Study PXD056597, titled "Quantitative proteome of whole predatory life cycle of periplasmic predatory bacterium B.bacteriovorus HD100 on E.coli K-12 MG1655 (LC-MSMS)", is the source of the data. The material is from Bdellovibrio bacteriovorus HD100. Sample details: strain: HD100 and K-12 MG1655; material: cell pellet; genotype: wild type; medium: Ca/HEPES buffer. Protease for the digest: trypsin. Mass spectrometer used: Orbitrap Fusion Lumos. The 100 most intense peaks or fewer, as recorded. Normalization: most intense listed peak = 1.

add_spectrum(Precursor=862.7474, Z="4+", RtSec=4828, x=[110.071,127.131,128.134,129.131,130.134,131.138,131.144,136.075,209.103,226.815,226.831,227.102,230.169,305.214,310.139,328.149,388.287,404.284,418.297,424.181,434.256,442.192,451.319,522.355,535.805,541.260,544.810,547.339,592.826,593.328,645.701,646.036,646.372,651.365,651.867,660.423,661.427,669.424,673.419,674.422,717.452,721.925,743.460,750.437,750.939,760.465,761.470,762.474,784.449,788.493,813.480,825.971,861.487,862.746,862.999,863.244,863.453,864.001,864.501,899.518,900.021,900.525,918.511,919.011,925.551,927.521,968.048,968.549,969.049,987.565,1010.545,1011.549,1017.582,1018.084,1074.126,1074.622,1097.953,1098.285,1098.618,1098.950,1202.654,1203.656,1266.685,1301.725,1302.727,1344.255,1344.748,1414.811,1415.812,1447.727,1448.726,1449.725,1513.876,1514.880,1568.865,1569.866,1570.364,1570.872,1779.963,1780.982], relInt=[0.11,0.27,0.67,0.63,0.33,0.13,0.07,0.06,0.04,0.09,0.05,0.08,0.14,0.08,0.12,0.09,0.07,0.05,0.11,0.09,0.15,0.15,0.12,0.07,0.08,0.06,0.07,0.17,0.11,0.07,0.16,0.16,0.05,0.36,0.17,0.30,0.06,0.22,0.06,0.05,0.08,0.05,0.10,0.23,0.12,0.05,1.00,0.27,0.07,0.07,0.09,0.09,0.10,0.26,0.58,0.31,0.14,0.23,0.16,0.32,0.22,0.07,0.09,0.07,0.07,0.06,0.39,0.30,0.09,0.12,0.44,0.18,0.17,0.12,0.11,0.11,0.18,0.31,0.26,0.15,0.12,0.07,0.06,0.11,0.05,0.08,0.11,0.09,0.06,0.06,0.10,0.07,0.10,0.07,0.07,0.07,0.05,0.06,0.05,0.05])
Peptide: [TMTpro]-EILTPETNVLVHANLGK[TMTpro]PEDFAK[TMTpro] (secure)
Modified residues: a TMTpro tag on the N-terminus, a TMTpro tag on K17 and a TMTpro tag on K23; Formula: C138[13C]21H258N32[15N]6O45; Explained intensity: 74%; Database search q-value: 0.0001; From protein: Serine protease, subtilase family (Bd2269, Q6MKV8); Protein positions: 369-391; Neutral mass: 3446.960 Da; Order not fixed by the main ion series: P5-E6, T7-N8, A13-N14, P18-E19
Annotation: immonium H at 110.071; tag reporter at 127.131; tag reporter at 128.134; tag reporter at 129.131; tag reporter at 130.134; tag reporter at 131.138; tag reporter at 131.144; internal HA at 209.103; internal PE at 227.102; cleaved tag at 305.214; internal TPE-H2O at 310.139; internal TPE at 328.149; b1 at 434.256; internal PETN at 442.192; y1 at 451.319; y2 at 522.355; internal PETNV at 541.260; b2 at 547.339; y12+++ at 645.701; y12+++ iso1 at 646.036; y12+++ iso2 at 646.372; b3 at 660.423; b3 iso1 at 661.427; y3 at 669.424; internal NLGK[TMTpro] at 717.452; y7++ at 721.925; b4-H2O at 743.460; y8++ at 750.437; y8++ iso1 at 750.939; b4 at 761.470; b4 iso1 at 762.474; y4 at 784.449; b17+++ at 813.480; b12++ at 825.971; precursor++++ at 862.746; precursor++++ iso1 at 862.999; precursor++++ iso2 at 863.244; y11++ at 899.518; y11++ iso1 at 900.021; y11++ iso2 at 900.525; b14++ at 918.511; b14++ iso1 at 919.011; y12++ at 968.048; y12++ iso1 at 968.549; y12++ iso2 at 969.049; b6 at 987.565; y6 at 1010.545; y6 iso1 at 1011.549; y13++ at 1017.582; y13++ iso1 at 1018.084; y14++ at 1074.126; y14++ iso1 at 1074.622; b8 at 1202.654; b8 iso1 at 1203.656; b9 at 1301.725; b9 iso1 at 1302.727; y19++ at 1344.255; y19++ iso1 at 1344.748; b10 at 1414.811; b10 iso1 at 1415.812; b11 at 1513.876; b11 iso1 at 1514.880